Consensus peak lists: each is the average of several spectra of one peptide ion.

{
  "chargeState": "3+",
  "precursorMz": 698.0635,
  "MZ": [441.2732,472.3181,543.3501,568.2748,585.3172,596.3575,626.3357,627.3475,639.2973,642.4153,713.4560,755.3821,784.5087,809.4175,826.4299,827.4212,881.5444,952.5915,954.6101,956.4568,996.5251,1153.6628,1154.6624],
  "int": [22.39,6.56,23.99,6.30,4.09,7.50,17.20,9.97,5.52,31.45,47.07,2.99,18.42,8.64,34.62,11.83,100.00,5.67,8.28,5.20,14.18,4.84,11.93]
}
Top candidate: AALADLAAELGGSAPAAVALALR
Reliability: high
Not ruled out: none in contention
Modifications: none
Calculated mass: 2091.1688 Da
Share of listed intensity explained: 85%
Order not shown by the fragments: A1-A7, A8-E9, G12-S13, L20-R23
Ions assigned: 472.3181 (y4) | 543.3501 (y5) | 642.4153 (y6) | 713.4560 (y7) | 784.5087 (y8) | 881.5444 (y9) | 441.2732 (y9²⁺) | 952.5915 (y10) | 1153.6628 (y13) | 626.3357 (b7) | 826.4299 (b9) | 996.5251 (b11) | 627.3475 (b7 13C) | 827.4212 (b9 13C)

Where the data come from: The sample derives from Zea mays. Fragmented using CID.